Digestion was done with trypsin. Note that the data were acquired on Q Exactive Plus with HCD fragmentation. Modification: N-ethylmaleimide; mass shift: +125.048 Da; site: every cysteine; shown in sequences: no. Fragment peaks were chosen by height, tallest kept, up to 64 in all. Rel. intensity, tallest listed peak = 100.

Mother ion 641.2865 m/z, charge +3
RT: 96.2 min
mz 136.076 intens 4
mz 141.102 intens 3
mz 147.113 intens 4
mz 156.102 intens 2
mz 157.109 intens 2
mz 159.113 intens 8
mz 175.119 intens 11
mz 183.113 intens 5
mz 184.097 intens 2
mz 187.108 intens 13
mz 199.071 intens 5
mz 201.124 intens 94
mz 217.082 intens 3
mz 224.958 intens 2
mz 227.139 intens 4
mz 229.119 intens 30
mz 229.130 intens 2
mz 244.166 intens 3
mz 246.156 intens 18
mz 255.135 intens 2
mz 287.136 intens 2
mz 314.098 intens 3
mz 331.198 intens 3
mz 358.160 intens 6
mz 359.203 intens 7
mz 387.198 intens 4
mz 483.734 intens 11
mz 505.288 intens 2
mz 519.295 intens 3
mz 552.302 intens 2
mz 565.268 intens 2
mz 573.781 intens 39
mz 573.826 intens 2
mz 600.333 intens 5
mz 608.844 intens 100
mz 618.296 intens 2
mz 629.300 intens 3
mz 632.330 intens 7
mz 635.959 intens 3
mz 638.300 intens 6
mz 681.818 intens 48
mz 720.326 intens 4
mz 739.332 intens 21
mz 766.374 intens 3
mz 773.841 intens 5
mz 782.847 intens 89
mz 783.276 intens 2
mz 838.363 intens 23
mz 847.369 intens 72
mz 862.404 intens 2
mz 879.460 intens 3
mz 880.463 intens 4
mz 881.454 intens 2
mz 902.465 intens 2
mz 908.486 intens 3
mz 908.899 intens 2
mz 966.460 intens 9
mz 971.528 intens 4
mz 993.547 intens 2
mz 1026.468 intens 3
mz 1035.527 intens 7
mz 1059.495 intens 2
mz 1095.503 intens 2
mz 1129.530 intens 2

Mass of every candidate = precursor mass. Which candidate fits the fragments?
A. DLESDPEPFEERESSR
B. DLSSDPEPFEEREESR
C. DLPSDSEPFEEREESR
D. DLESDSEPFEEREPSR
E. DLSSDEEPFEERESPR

Choose D, DLESDSEPFEEREPSR.

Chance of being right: 0.99
Fragment ions: 175.119: y1 | 359.203: y3 | 387.198: y6 2+ | 573.781: y9 2+ | 638.300: y10 2+ | 681.818: y11 2+ | 739.332: y12 2+ | 782.847: y13 2+ | 847.369: y14 2+ | 229.119: b2 | 358.160: b3 | 157.109: y1-H2O | 1129.530: y9-NH3 | 565.268: y9-NH3 2+ | 629.300: y10-H2O 2+ | 773.841: y13-H2O 2+ | 838.363: y14-H2O 2+ | 201.124: a2 | 199.071: int(ES-H2O) | 217.082: int(ES)